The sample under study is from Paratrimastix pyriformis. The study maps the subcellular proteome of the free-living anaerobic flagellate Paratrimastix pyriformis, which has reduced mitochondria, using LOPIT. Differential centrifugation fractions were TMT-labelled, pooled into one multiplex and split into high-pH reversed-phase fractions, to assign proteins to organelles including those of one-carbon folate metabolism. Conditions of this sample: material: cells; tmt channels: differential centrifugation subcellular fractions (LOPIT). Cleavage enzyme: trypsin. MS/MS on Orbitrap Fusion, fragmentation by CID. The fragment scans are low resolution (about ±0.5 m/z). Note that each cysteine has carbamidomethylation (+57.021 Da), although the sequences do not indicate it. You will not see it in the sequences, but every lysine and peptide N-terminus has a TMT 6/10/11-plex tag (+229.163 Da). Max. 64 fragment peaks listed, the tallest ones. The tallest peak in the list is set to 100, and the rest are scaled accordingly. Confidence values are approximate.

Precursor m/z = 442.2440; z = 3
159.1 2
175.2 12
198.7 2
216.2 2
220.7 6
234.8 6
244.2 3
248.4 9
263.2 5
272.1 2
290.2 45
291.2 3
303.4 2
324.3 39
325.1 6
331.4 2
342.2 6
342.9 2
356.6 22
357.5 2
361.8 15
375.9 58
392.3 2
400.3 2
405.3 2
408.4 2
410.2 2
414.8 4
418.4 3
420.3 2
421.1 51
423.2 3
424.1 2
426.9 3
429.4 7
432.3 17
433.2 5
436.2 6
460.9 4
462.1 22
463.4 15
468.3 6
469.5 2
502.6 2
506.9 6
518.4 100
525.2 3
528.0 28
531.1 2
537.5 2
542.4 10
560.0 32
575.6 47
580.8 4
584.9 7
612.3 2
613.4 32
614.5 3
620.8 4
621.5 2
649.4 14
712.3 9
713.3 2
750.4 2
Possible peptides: {"AQLAHLGDDR": "high"}
Precursor mass error: +0.3 ppm; Explained intensity: 54%; Bonds covered: 8 of 9; Protein match: E3 ubiquitin-protein ligase (PAPYR_5673, A0ABQ8UGX6); Organism: Paratrimastix pyriformis; Measured neutral mass: 1323.710 Da
Ions assigned:
175.2 → y1
290.2 → y2
462.1 → y4
712.3 → y6
356.6 → y6++
392.3 → y7++
429.4 → b2
542.4 → b3
613.4 → b4
750.4 → b5
375.9 → b5++
432.3 → b6++
460.9 → b7++
518.4 → b8++
575.6 → b9++
614.5 → b4 isotope
713.3 → y6 isotope